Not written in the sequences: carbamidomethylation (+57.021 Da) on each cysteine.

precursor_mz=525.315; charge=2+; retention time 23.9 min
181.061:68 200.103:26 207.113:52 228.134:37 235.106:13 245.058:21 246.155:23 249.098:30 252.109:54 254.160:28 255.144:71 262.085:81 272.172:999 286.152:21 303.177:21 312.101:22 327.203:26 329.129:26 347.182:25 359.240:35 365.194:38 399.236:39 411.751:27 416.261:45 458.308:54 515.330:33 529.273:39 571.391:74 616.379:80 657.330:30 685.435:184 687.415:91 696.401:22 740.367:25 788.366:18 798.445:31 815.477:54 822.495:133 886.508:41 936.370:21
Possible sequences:
  VQHNLVIAR | 0.99
Formula: C46H80N16O12
Monoisotopic mass: 1048.6142 Da
Backbone bonds with an ion: 6 of 8
From protein: CCR4-NOT transcription complex subunit 10 (LMXM_36_6100, E9AU45)
Protein's organism: Leishmania mexicana
Fragment matches:
mz,ion
228.134,b2
246.155,y2
327.203,int NLV
347.182,b3-H2O
359.240,y3
365.194,b3
411.751,y7²⁺
458.308,y4
571.391,y5
685.435,y6
822.495,y7

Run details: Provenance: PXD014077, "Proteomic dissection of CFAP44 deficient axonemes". The sample material stems from Leishmania mexicana MHOM/GT/2001/U1103. The enzyme used for digestion was trypsin. How were the spectra acquired? On Q Exactive, using HCD.